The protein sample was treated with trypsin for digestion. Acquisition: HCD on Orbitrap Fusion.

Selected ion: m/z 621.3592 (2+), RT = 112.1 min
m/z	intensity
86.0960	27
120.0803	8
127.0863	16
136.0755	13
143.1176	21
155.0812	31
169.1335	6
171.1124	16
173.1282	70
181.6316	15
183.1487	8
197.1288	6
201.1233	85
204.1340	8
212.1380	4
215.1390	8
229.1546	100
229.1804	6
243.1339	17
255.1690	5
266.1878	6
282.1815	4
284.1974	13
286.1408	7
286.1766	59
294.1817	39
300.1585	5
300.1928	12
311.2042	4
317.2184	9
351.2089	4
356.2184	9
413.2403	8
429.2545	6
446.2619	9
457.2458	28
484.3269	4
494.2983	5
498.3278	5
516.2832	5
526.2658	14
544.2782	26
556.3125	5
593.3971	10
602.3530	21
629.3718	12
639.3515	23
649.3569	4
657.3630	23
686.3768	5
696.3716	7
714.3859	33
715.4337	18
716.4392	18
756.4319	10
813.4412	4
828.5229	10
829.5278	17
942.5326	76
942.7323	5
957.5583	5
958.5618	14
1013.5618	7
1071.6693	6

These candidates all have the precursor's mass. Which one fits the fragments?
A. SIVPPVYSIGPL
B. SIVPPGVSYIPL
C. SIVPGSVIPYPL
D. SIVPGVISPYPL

The peptide is SIVPPVYSIGPL (A).

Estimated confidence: 0.99
Explained peaks:
- 86.0960: imm(L/I)
- 127.0863: internal GP-CO
- 136.0755: imm(Y)
- 143.1176: internal IG-CO
- 155.0812: internal GP
- 169.1335: internal VP-CO
- 171.1124: internal IG
- 173.1282: a2
- 197.1288: internal VP
- 201.1233: b2
- 229.1546: y2
- 282.1815: b3-H2O
- 286.1766: y3
- 294.1817: internal VPP
- 300.1928: b3
- 457.2458: internal PPVY
- 494.2983: b5
- 544.2782: internal PPVYS
- 649.3569: y6
- 657.3630: internal PPVYSI
- 756.4319: b7
- 942.5326: y9
- 1013.5618: b10